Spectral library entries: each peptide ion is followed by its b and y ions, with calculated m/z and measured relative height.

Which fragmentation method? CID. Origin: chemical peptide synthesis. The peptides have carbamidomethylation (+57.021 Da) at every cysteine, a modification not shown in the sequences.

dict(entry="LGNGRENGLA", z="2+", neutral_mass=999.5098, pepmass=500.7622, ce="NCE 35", peaks=[
    (171.11,7,"b2"),
    (203.14,7,"y2"),
    (260.16,3,"y3"),
    (285.16,12,"b3"),
    (314.16,1,"b6(2+)"),
    (330.18,1,"y6(2+)"),
    (342.18,2,"b4"),
    (371.19,9,"b7(2+)"),
    (374.20,5,"y4"),
    (399.70,16,"b8(2+)"),
    (415.71,28,"y8(2+)"),
    (444.22,13,"y9(2+)"),
    (456.24,100,"b9(2+)"),
    (503.25,1,"y5"),
    (627.32,16,"b6"),
    (659.35,3,"y6"),
    (716.37,14,"y7"),
    (741.36,20,"b7"),
    (798.39,40,"b8"),
    (830.41,13,"y8"),
    (887.43,11,"y9"),
    (911.47,4,"b9")
])

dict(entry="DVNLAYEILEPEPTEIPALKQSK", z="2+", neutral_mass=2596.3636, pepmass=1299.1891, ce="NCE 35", peaks=[
    (362.20,1,"y3"),
    (442.23,1,"b4"),
    (490.30,2,"y4"),
    (513.27,2,"b5"),
    (603.38,2,"y5"),
    (606.35,1,"y11(2+)"),
    (674.42,1,"y6"),
    (676.33,3,"b6"),
    (719.40,2,"y13(2+)"),
    (771.47,30,"y7"),
    (783.92,1,"y14(2+)"),
    (805.37,8,"b7"),
    (840.46,1,"y15(2+)"),
    (884.56,9,"y8"),
    (897.01,1,"y16(2+)"),
    (918.46,12,"b8"),
    (1013.60,4,"y9"),
    (1031.54,10,"b9"),
    (1078.58,3,"y19(2+)"),
    (1114.65,1,"y10"),
    (1118.59,1,"b20(2+)"),
    (1135.12,1,"y20(2+)"),
    (1160.58,14,"b10"),
    (1192.14,1,"y21(2+)"),
    (1211.70,20,"y11"),
    (1226.14,1,"b22(2+)"),
    (1257.64,1,"b11"),
    (1340.74,2,"y12"),
    (1386.68,1,"b12"),
    (1437.79,100,"y13"),
    (1483.73,1,"b13"),
    (1566.84,19,"y14"),
    (1584.78,1,"b14"),
    (1679.92,17,"y15"),
    (1713.82,1,"b15"),
    (1793.01,7,"y16"),
    (1826.91,2,"b16"),
    (1922.05,3,"y17"),
    (1923.96,1,"b17"),
    (1995.00,1,"b18")
])

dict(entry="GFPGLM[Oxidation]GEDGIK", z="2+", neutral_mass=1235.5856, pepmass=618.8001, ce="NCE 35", peaks=[
    (205.10,1,"b2"),
    (260.20,1,"y2"),
    (302.15,1,"b3"),
    (317.22,1,"y3"),
    (359.17,1,"b4"),
    (383.18,1,"y7(2+)"),
    (432.25,1,"y4"),
    (468.23,1,"y9(2+)"),
    (472.26,1,"b5"),
    (516.76,100,"y10(2+)"),
    (561.29,1,"y5"),
    (590.29,1,"y11(2+)"),
    (676.31,1,"b7"),
    (765.34,2,"y7"),
    (805.35,1,"b8"),
    (878.43,1,"y8"),
    (920.38,1,"b9"),
    (935.45,1,"y9"),
    (977.40,1,"b10"),
    (1032.50,4,"y10"),
    (1090.49,1,"b11")
])

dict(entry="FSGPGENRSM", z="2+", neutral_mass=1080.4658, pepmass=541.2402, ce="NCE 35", peaks=[
    (235.11,7,"b2"),
    (237.09,4,"y2"),
    (292.13,1,"b3"),
    (347.15,1,"y6(2+)"),
    (393.19,4,"y3"),
    (395.68,38,"y7(2+)"),
    (423.20,3,"b8(2+)"),
    (424.19,100,"y8(2+)"),
    (446.20,1,"b5"),
    (466.71,4,"b9(2+)"),
    (467.71,15,"y9(2+)"),
    (507.23,19,"y4"),
    (575.25,5,"b6"),
    (636.28,5,"y5"),
    (689.29,5,"b7"),
    (693.30,6,"y6"),
    (790.35,13,"y7"),
    (845.39,4,"b8"),
    (847.37,23,"y8"),
    (932.42,1,"b9"),
    (934.40,4,"y9")
])

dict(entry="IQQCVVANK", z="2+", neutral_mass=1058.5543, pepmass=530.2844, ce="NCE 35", peaks=[
    (216.13,1,"y4(2+)"),
    (242.15,27,"b2"),
    (261.16,7,"y2"),
    (265.67,1,"y5(2+)"),
    (332.19,21,"y3"),
    (345.68,1,"y6(2+)"),
    (370.21,7,"b3"),
    (409.71,4,"y7(2+)"),
    (431.26,16,"y4"),
    (473.74,18,"y8(2+)"),
    (530.24,1,"b4"),
    (530.33,1,"y5"),
    (629.31,8,"b5"),
    (690.36,24,"y6"),
    (728.38,14,"b6"),
    (799.41,7,"b7"),
    (818.42,100,"y7"),
    (913.46,3,"b8"),
    (946.48,2,"y8")
])

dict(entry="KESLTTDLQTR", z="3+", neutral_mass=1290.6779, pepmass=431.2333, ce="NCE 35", peaks=[
    (173.09,1,"b3(2+)"),
    (175.12,5,"y1"),
    (202.62,5,"y3(2+)"),
    (258.14,3,"b2"),
    (259.16,17,"y4(2+)"),
    (276.17,36,"y2"),
    (280.16,11,"b5(2+)"),
    (316.67,22,"y5(2+)"),
    (330.68,3,"b6(2+)"),
    (345.18,2,"b3"),
    (367.20,39,"y6(2+)"),
    (388.20,44,"b7(2+)"),
    (404.23,100,"y3"),
    (417.72,8,"y7(2+)"),
    (444.74,81,"b8(2+)"),
    (458.26,14,"b4"),
    (474.26,1,"y8(2+)"),
    (508.77,27,"b9(2+)"),
    (517.31,38,"y4"),
    (559.29,36,"b10(2+)"),
    (559.31,36,"b5"),
    (582.30,5,"y10(2+)"),
    (632.34,25,"y5"),
    (660.36,16,"b6"),
    (733.38,8,"y6"),
    (775.38,34,"b7"),
    (834.43,1,"y7"),
    (888.47,3,"b8"),
    (947.52,1,"y8"),
    (1016.53,1,"b9")
])

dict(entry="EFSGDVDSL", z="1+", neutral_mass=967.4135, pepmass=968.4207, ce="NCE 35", peaks=[
    (277.12,1,"b2"),
    (334.16,3,"y3"),
    (364.15,4,"b3"),
    (421.17,1,"b4"),
    (433.23,9,"y4"),
    (536.20,20,"b5"),
    (548.26,5,"y5"),
    (605.28,22,"y6"),
    (635.27,89,"b6"),
    (692.31,81,"y7"),
    (750.29,90,"b7"),
    (837.33,100,"b8"),
    (839.38,4,"y8")
])

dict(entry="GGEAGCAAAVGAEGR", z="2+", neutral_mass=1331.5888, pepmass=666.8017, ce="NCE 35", peaks=[
    (232.14,7,"y2"),
    (244.09,1,"b3"),
    (315.13,5,"b4"),
    (330.18,1,"y7(2+)"),
    (361.18,10,"y3"),
    (372.15,3,"b5"),
    (401.21,1,"y9(2+)"),
    (432.22,12,"y4"),
    (481.23,1,"y10(2+)"),
    (489.24,100,"y5"),
    (509.74,1,"y11(2+)"),
    (532.18,7,"b6"),
    (545.26,6,"y12(2+)"),
    (588.31,42,"y6"),
    (603.22,12,"b7"),
    (609.78,3,"y13(2+)"),
    (638.29,3,"y14(2+)"),
    (659.35,38,"y7"),
    (674.26,5,"b8"),
    (730.38,35,"y8"),
    (745.29,21,"b9"),
    (801.42,27,"y9"),
    (844.36,56,"b10"),
    (901.38,9,"b11"),
    (961.45,15,"y10"),
    (972.42,9,"b12"),
    (1018.47,23,"y11"),
    (1089.51,4,"y12"),
    (1101.46,8,"b13"),
    (1158.48,2,"b14"),
    (1218.55,1,"y13")
])

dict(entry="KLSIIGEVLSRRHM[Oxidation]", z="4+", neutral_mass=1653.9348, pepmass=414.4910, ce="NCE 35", peaks=[
    (152.06,1,"y2(2+)"),
    (153.74,1,"y3(3+)"),
    (166.05,1,"y1"),
    (230.11,1,"y3(2+)"),
    (234.79,1,"y5(3+)"),
    (242.19,1,"b2"),
    (272.48,1,"y6(3+)"),
    (278.20,4,"b5(2+)"),
    (303.11,1,"y2"),
    (305.50,3,"y7(3+)"),
    (306.71,2,"b6(2+)"),
    (308.16,1,"y4(2+)"),
    (329.22,1,"b3"),
    (348.52,1,"y8(3+)"),
    (351.68,2,"y5(2+)"),
    (367.53,33,"y9(3+)"),
    (371.23,2,"b7(2+)"),
    (405.22,17,"y10(3+)"),
    (408.22,9,"y6(2+)"),
    (420.76,1,"b8(2+)"),
    (442.30,52,"b4"),
    (451.62,1,"b12(3+)"),
    (457.75,16,"y7(2+)"),
    (459.21,1,"y3"),
    (471.93,1,"y12(3+)"),
    (497.30,2,"b13(3+)"),
    (509.62,3,"y13(3+)"),
    (522.27,9,"y8(2+)"),
    (550.79,100,"y9(2+)"),
    (555.39,10,"b5"),
    (598.87,1,"b11(2+)"),
    (607.33,5,"y10(2+)"),
    (612.41,2,"b6"),
    (615.31,1,"y4"),
    (663.87,1,"y11(2+)"),
    (707.39,1,"y12(2+)"),
    (741.45,2,"b7"),
    (840.52,1,"b8")
])

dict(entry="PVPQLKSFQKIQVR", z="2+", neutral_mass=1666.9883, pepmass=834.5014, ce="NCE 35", peaks=[
    (274.19,1,"y2"),
    (294.18,1,"b3"),
    (402.25,1,"y3"),
    (422.24,1,"b4"),
    (449.26,1,"b8(2+)"),
    (459.78,1,"y7(2+)"),
    (503.30,1,"y8(2+)"),
    (513.29,1,"b9(2+)"),
    (515.33,2,"y4"),
    (535.32,2,"b5"),
    (567.34,1,"y9(2+)"),
    (577.34,1,"b10(2+)"),
    (623.89,2,"y10(2+)"),
    (643.42,2,"y5"),
    (663.42,1,"b6"),
    (697.91,1,"b12(2+)"),
    (736.44,100,"y12(2+)"),
    (747.45,1,"b13(2+)"),
    (750.45,1,"b7"),
    (771.48,2,"y6"),
    (785.98,2,"y13(2+)"),
    (897.52,1,"b8"),
    (918.55,3,"y7"),
    (1005.58,12,"y8"),
    (1025.58,1,"b9"),
    (1133.68,6,"y9"),
    (1153.67,1,"b10"),
    (1246.76,3,"y10"),
    (1266.76,1,"b11"),
    (1374.82,1,"y11"),
    (1394.82,1,"b12"),
    (1471.87,2,"y12"),
    (1493.88,1,"b13")
])